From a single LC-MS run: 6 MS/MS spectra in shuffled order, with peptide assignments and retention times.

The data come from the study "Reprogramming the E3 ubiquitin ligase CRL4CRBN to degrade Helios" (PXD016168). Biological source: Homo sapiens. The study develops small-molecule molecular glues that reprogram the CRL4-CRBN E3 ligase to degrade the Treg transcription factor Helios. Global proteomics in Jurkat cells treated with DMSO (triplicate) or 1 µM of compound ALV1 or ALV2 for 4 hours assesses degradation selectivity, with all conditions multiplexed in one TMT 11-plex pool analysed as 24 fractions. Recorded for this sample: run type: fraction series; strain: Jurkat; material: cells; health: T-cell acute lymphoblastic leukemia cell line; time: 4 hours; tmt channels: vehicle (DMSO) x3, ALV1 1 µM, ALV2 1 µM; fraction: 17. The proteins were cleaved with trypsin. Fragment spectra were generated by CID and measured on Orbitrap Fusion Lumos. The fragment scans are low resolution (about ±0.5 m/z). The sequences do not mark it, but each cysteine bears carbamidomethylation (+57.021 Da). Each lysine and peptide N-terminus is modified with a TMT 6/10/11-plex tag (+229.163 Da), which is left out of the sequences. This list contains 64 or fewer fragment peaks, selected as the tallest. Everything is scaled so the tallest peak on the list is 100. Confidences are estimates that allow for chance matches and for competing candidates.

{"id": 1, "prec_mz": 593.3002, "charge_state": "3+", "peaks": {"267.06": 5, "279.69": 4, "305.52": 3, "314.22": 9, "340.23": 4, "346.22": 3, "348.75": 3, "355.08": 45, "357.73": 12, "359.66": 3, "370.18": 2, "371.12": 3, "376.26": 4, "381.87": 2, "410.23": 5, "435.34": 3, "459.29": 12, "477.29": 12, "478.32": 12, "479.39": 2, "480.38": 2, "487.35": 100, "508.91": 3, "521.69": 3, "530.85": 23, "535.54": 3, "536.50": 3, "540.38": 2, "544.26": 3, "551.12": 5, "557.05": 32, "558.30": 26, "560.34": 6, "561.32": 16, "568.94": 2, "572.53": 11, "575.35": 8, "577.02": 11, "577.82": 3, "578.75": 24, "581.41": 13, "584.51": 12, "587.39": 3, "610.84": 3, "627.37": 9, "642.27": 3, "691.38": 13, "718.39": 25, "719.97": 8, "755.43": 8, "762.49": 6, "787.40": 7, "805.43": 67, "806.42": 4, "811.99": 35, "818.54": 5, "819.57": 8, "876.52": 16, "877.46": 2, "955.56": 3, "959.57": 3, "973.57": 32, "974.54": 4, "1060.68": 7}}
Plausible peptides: {"DNVCSPGGATIHALH": "almost certain"}
Peak labels: 340.23 y3 +ALH, 477.29 y4 +H, 691.38 y6 +TI, 346.22 y6++, 762.49 y7 +A, 381.87 y7++, 819.57 y8 +G, 410.23 y8++, 876.52 y9 +G, 973.57 y10 +P, 487.35 y10++, 1060.68 y11 +S, 530.85 y11++, 610.84 y12++ +C, 459.29 b2 +DN, 718.39 b4 +VC, 805.43 b5 +S, 959.57 b7 +PG, 480.38 b7++, 508.91 b8++ +G, 544.26 b9++ +A, 719.97 b12++ +TIH, 755.43 b13++ +A, 811.99 b14++ +L, 955.56 y10-H2O, 540.38 b3-H2O, 787.40 b5-H2O, 806.42 b5 isotope, 877.46 y9 isotope, 974.54 y10 isotope
Recorded at 36.6 min

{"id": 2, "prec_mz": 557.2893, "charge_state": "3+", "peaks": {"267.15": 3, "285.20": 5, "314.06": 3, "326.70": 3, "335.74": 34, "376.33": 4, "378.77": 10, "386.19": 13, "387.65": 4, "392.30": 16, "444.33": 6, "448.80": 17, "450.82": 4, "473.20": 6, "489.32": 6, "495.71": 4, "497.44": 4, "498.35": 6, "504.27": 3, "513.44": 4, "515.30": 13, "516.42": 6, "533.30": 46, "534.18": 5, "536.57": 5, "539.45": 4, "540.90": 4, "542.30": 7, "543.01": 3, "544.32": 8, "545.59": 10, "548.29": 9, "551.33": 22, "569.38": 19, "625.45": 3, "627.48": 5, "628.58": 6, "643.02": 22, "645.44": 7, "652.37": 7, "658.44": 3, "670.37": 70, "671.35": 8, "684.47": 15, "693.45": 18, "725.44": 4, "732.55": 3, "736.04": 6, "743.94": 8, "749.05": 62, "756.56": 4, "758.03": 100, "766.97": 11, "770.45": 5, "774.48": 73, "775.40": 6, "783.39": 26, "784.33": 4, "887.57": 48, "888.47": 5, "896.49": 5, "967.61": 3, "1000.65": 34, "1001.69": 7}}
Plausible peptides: {"QWTEILHFTEH": "almost certain"}
Peak labels: 285.20 y2 +EH, 386.19 y3 +T, 533.30 y4 +F, 670.37 y5 +H, 335.74 y5++, 783.39 y6 +L, 392.30 y6++, 896.49 y7 +I, 448.80 y7++, 513.44 y8++ +E, 544.32 b2 +QW, 645.44 b3 +T, 774.48 b4 +E, 887.57 b5 +I, 444.33 b5++, 1000.65 b6 +L, 569.38 b7++ +H, 643.02 b8++ +F, 693.45 b9++ +T, 758.03 b10++ +E, 515.30 y4-H2O, 652.37 y5-H2O, 627.48 b3-H2O, 684.47 b9-H2O++, 749.05 b10-H2O++, 551.33 parent-H2O+++, 534.18 y4 isotope, 671.35 y5 isotope, 775.40 b4 isotope, 784.33 y6 isotope, 888.47 b5 isotope, 1001.69 b6 isotope
Recorded at 148.0 min

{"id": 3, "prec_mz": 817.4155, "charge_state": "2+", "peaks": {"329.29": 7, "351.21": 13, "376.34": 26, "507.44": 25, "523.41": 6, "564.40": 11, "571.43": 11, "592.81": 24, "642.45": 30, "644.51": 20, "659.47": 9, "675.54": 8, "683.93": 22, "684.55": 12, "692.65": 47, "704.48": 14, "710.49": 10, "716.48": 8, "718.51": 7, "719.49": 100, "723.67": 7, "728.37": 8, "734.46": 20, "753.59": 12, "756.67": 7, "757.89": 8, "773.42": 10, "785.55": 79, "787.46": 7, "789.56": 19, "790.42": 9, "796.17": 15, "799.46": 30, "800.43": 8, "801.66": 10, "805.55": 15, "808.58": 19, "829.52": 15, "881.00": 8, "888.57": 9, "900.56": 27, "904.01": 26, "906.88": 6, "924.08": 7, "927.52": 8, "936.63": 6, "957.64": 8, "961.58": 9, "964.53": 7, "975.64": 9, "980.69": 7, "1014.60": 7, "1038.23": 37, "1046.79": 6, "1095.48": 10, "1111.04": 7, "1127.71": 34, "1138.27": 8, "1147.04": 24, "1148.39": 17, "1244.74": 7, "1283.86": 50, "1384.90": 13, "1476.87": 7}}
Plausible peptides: {"CPTAGLAGGLGVTAC": "almost certain"}
Peak labels: 351.21 y3 +TAC, 507.44 y5 +GV, 734.46 y8 +GGL, 805.55 y9 +A, 975.64 y11 +GL, 1046.79 y12 +A, 1244.74 y14 +PT, 659.47 b4, 829.52 b6 +GL, 900.56 b7 +A, 1014.60 b9 +GG, 1127.71 b10 +L, 1283.86 b12 +GV, 1384.90 b13 +T, 787.46 y9-H2O, 571.43 b3-NH3, 801.66 a6, 808.58 parent-H2O++
Recorded at 122.5 min

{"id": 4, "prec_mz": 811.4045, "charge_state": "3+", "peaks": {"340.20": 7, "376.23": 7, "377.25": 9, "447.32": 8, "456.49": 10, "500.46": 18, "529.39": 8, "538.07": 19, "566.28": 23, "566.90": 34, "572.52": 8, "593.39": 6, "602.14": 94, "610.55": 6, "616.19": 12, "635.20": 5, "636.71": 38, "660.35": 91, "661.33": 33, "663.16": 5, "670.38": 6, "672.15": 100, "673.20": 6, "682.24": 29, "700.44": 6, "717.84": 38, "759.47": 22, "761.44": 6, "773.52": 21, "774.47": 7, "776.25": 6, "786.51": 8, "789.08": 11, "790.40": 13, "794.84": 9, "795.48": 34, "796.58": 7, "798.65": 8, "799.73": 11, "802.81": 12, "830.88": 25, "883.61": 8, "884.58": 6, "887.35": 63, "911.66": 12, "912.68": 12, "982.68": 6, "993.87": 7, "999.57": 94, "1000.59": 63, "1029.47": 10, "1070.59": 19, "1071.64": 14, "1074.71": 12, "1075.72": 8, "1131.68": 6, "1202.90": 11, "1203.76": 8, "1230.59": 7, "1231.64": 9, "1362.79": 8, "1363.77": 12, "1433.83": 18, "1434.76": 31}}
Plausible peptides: {"VATAPELYGACAPELPGESDR": "almost certain"}
Peak labels: 377.25 y3 +SDR, 660.35 y6 +PGE, 773.52 y7 +L, 999.57 y9 +PE, 500.46 y9++, 1070.59 y10 +A, 1230.59 y11 +C, 616.19 y11++, 761.44 y14++ +YGA, 572.52 b4, 798.65 b6 +PE, 911.66 b7 +L, 456.49 b7++, 1074.71 b8 +Y, 538.07 b8++, 1131.68 b9 +G, 602.14 b10++ +A, 1362.79 b11 +C, 682.24 b11++, 1433.83 b12 +A, 717.84 b12++, 830.88 b14++ +PE, 887.35 b15++ +L, 883.61 a7, 661.33 y6 isotope, 774.47 y7 isotope, 1000.59 y9 isotope, 1071.64 y10 isotope, 1075.72 b8 isotope
Recorded at 131.6 min

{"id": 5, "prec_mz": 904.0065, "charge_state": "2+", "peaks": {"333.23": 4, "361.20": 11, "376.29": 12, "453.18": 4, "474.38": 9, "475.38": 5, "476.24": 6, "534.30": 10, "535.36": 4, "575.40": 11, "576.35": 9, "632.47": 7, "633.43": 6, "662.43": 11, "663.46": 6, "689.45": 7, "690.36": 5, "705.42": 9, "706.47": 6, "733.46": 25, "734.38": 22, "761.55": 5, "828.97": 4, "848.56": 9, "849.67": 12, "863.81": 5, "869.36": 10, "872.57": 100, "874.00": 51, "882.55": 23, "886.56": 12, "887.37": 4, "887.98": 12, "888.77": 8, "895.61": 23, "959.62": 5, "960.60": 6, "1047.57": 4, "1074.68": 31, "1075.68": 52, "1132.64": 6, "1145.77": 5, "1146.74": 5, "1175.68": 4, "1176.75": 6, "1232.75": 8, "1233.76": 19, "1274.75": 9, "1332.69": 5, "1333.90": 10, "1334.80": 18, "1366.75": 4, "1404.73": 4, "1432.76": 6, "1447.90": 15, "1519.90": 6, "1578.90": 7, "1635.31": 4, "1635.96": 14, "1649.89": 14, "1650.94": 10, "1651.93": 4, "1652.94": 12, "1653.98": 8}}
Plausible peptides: {"MLTGTPESVQSAK": "almost certain"}
Peak labels: 376.29 y1 +K, 534.30 y3 +SA, 662.43 y4 +Q, 761.55 y5 +V, 848.56 y6 +S, 1074.68 y8 +PE, 1175.68 y9 +T, 1232.75 y10 +G, 1333.90 y11 +T, 361.20 b1 +M, 474.38 b2 +L, 575.40 b3 +T, 632.47 b4 +G, 733.46 b5 +T, 1145.77 b9, 960.60 y7-NH3, 333.23 a1, 705.42 a5, 1332.69 a11, 535.36 y3 isotope, 663.46 y4 isotope
Recorded at 73.5 min

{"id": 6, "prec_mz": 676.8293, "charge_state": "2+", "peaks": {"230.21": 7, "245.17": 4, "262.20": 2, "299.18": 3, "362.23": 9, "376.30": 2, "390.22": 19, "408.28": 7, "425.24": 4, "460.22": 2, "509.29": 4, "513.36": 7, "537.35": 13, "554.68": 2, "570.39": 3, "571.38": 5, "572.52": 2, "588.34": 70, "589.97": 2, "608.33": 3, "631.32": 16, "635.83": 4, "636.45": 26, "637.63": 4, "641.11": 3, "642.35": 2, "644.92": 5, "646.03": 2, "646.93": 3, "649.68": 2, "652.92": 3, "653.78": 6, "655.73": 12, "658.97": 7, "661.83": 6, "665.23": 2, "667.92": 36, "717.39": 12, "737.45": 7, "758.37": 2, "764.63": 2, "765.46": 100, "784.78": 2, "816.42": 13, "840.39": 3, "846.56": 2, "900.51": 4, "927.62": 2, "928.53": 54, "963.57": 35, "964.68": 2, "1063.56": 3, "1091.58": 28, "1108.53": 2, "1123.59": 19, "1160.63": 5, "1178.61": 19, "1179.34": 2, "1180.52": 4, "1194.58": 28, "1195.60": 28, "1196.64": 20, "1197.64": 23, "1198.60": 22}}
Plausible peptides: {"CFVEYYSR": "almost certain"}
Peak labels: 262.20 y2 +SR, 425.24 y3 +Y, 588.34 y4 +Y, 717.39 y5 +E, 816.42 y6 +V, 963.57 y7 +F, 390.22 b1 +C, 537.35 b2 +F, 636.45 b3 +V, 765.46 b4 +E, 928.53 b5 +Y, 1091.58 b6 +Y, 1178.61 b7 +S, 245.17 y2-NH3, 408.28 y3-NH3, 570.39 y4-H2O, 571.38 y4-NH3, 1160.63 b7-H2O, 362.23 a1, 509.29 a2, 608.33 a3, 737.45 a4, 900.51 a5, 1063.56 a6, 667.92 parent-H2O++, 572.52 y4-NH3 isotope, 637.63 b3 isotope, 964.68 y7 isotope
Recorded at 63.9 min